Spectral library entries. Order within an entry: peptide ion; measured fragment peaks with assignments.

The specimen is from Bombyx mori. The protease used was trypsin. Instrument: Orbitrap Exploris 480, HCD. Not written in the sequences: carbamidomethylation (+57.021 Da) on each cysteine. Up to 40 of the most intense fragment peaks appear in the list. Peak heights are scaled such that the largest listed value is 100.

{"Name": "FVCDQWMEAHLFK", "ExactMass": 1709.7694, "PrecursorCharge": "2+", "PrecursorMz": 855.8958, "mz_array": [159.092, 175.119, 219.150, 244.166, 245.166, 247.144, 262.120, 273.160, 276.066, 286.155, 294.183, 301.154, 310.178, 385.220, 404.125, 544.327, 570.299, 615.364, 675.320, 744.403, 823.900, 875.449, 972.482, 1036.478, 1061.530, 1096.536, 1113.687, 1123.519, 1138.592, 1139.597, 1172.554, 1206.585, 1226.766, 1270.587, 1304.623, 1335.669, 1337.634, 1401.626, 1410.696, 1464.643], "intensity_array": [26, 28, 100, 30, 27, 24, 33, 29, 26, 17, 30, 32, 40, 16, 32, 28, 17, 22, 16, 26, 54, 44, 25, 20, 45, 18, 31, 20, 28, 31, 20, 16, 19, 17, 26, 16, 18, 24, 25, 38], "assignment": ["W immonium", "", "a2", "", "", "b2", "", "", "", "", "y2", "", "", "", "int. CDQ", "y4", "", "y5", "", "y6", "", "y7", "", "", "y8", "", "", "", "", "", "y9-NH3", "", "", "", "y10", "", "", "", "", "y11"]}
Probability: 99%